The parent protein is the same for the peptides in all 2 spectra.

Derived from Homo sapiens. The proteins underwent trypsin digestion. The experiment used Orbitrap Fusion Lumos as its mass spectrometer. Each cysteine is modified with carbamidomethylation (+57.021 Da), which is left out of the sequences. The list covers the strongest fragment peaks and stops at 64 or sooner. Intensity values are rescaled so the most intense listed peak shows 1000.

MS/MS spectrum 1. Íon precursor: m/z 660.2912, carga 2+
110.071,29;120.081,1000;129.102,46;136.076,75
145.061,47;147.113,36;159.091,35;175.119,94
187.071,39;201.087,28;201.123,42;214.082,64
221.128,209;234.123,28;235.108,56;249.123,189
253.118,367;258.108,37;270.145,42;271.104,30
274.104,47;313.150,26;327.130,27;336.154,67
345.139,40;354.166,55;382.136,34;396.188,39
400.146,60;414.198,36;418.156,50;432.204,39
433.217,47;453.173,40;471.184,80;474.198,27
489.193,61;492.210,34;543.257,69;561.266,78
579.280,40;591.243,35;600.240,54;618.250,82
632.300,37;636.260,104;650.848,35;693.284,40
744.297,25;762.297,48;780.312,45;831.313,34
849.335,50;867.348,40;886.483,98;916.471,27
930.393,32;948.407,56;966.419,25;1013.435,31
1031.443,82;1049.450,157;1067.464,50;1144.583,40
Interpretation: GSSGEAFGSSVTFS, secure
Annotation:
ion	m/z
imm F	120.081
y2	253.118
internal-TF-CO	221.128
internal-TF	249.123
b12-H2O	1049.450
b7	636.260
b7-H2O	618.250
b6-H2O	471.184
y3-H2O	336.154
b3-H2O	214.082
b6	489.193
b5-H2O	400.146
y2-H2O	235.108
b11-H2O	948.407
y3	354.166
b10-H2O	849.335
b12	1067.464
b5	418.156
b9-H2O	762.297
internal-SGE	274.104
b2	145.061
b9	780.312
internal-VT	201.123
b8	693.284
b10	867.348
internal-SGEA	345.139
internal-GE	187.071
internal-GEA	258.108
b4-H2O	271.104
internal-EA	201.087
b11	966.419

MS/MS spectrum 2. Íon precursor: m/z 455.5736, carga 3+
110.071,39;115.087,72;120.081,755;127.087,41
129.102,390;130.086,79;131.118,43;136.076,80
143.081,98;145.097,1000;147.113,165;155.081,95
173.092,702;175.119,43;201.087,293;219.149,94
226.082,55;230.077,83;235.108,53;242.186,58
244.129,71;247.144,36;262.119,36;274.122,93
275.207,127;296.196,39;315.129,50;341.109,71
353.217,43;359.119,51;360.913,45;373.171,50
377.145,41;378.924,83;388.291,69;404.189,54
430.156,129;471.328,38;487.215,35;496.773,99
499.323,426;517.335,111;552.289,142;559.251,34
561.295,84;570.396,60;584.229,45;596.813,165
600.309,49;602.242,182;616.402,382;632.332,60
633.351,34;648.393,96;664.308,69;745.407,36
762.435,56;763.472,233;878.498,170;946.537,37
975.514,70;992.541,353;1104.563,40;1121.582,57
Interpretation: TAAENDFVT(fo)LKK, probable
Annotation:
ion	m/z
a2	145.097
imm F	120.081
b2	173.092
y4-H2O	499.323
y1-H2O	129.102
y5	616.402
y8	992.541
internal-AE	201.087
y6	763.472
b6	602.242
y7	878.498
y10(2+)	596.813
y1	147.113
y9-H2O(2+)	552.289
internal-AEND	430.156
y2	275.207
y4	517.335
y8(2+)	496.773
internal-AA	143.081
b2-H2O	155.081
internal-FV-CO	219.149
y9(2+)	561.295
internal-ND	230.077
y1-NH3	130.086
internal-AA-CO	115.087
b3	244.129
internal-END-H2O	341.109
y8-NH3	975.514
y3	388.291
y11(2+)	632.332
internal-LK	242.186
y9	1121.582
internal-END	359.119
b4	373.171
internal-AEN	315.129
b6-H2O	584.229
internal-NDF	377.145
y9-NH3	1104.563
internal-FV	247.144
b5	487.215

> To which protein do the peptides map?
Keratin, type II cytoskeletal 2 epidermal (KRT2, P35908).

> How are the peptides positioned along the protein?
TAAENDFVTLKK (276-287), GSSGEAFGSSVTFS (624-637).

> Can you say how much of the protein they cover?
covered=26; length=639 residues; coverage=4%